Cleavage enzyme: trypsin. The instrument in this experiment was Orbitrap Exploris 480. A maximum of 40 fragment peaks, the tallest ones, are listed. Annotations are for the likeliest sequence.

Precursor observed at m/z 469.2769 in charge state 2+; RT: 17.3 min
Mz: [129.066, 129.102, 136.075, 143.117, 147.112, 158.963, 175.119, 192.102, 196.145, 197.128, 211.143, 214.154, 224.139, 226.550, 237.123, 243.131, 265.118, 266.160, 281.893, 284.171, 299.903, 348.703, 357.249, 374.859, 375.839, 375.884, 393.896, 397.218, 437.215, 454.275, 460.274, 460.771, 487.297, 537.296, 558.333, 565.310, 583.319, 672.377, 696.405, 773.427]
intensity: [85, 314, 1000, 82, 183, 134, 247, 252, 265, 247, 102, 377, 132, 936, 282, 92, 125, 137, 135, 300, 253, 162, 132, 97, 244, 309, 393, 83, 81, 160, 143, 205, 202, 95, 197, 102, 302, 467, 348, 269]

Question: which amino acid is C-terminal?
Lysine, symbol K.

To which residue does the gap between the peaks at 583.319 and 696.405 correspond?
The observed gap, 113.086, agrees with the residue mass of leucine or isoleucine (L/I), 113.084.

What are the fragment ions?
y1	147.112
y2	284.171
y4	454.275
y5	583.319
y6	696.405
y6++	348.703
y1-H2O	129.102
y2-H2O	266.160
y5-H2O	565.310
b2-H2O	224.139
b5-H2O	537.296
b7-H2O	773.427
a2	214.154
parent-H2O++	460.274
internal-EAVH	437.215

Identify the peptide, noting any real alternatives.
1. QIIEAVHK [99%]